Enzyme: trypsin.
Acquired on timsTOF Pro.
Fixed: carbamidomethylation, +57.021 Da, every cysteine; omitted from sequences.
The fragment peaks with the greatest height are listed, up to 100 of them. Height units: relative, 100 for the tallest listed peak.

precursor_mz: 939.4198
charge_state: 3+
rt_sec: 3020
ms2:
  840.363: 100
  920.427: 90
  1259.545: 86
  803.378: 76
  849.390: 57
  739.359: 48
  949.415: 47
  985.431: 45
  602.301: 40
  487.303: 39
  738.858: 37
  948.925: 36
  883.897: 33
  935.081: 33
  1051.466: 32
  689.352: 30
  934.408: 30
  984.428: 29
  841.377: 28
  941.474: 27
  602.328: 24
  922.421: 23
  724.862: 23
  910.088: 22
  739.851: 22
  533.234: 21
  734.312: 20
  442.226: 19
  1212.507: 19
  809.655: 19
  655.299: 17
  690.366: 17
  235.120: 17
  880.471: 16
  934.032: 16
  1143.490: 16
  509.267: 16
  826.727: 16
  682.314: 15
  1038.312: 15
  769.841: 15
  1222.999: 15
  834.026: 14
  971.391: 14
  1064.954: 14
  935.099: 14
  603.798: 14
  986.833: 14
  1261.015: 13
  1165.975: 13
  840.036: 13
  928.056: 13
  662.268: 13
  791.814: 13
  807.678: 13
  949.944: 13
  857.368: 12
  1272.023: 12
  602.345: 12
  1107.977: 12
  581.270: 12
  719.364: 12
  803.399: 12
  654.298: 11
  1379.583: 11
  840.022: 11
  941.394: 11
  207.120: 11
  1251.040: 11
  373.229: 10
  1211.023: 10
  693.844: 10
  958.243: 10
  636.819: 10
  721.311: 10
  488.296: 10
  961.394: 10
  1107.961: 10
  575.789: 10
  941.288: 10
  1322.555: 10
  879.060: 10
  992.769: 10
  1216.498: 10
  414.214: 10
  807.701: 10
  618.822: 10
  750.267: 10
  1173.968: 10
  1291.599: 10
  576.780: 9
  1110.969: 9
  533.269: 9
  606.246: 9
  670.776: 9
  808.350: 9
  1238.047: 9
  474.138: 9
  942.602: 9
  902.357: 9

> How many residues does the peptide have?
Peptide length = 24 residues.

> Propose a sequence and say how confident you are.
#1 ANIPHAYLHGECIECMACSDNVVR, 99%

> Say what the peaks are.
- internal YLH, 414.214
- y(4), 487.303
- b(9)++, 509.267
- b(11)++, 602.301
- y(5), 602.328
- y(10)++, 606.246
- y(11)-NH3++, 662.268
- y(11)++, 670.776
- b(12)++, 682.314
- y(6), 689.352
- internal PHAYLH, 719.364
- b(13)++, 738.858
- b(13)++ isotope, 739.359
- b(14)++, 803.378
- y(21)+++, 840.036
- y(7), 849.390
- b(8), 880.471
- y(8), 920.427
- b(16)++, 948.925
- b(17)++, 984.428
- y(9), 1051.466
- b(19)++, 1107.961
- y(20)++, 1211.023
- y(21)-NH3++, 1251.040
- y(21)++, 1259.545
- b(22)++, 1272.023